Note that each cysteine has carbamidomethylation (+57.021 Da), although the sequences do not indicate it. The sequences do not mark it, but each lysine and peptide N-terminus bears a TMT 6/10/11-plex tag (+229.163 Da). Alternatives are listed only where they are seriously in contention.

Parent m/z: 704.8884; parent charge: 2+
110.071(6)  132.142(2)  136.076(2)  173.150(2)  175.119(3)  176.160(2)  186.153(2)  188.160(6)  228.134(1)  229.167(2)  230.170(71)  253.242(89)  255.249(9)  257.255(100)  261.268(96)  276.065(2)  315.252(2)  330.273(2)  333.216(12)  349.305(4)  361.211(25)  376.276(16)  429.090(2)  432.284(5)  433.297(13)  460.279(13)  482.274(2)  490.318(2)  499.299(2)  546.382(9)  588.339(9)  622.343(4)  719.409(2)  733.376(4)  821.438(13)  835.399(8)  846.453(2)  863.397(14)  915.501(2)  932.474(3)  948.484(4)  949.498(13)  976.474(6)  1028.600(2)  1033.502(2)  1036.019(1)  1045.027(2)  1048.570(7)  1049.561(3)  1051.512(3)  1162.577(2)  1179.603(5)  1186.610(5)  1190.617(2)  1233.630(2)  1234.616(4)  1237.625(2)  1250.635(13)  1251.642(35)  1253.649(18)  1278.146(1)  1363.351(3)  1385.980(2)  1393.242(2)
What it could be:
1) MVQDCIGK (0.75)
2) MVQDCLGK (0.20)
The I/L forms fit the peaks equally well.
Observed mass: 1407.762 Da
Annotation for the first candidate: 376.276 is y1+, 433.297 is y2+, 546.382 is y3+, 821.438 is y5+, 949.498 is y6+, 1048.570 is y7+, 361.211 is b1+, 460.279 is b2+, 588.339 is b3+, 863.397 is b5+, 976.474 is b6+, 1033.502 is b7+, 932.474 is y6-NH3+, 333.216 is a1+, 432.284 is a2+, 835.399 is a5+, 948.484 is a6+, 230.170 is tag ion

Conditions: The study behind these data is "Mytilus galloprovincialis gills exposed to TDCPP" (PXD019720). The biological material was derived from Mytilus galloprovincialis. Conditions of this sample: run type: fraction series; material: gills; mixed conditions: control, solvent control (acetone) and TDCPP 10 µg/L at 7 and 28 days; extract: high pH reversed-phase peptide fraction; fraction: fraction 5. Digestion was done with trypsin. Measured on LTQ Orbitrap Elite.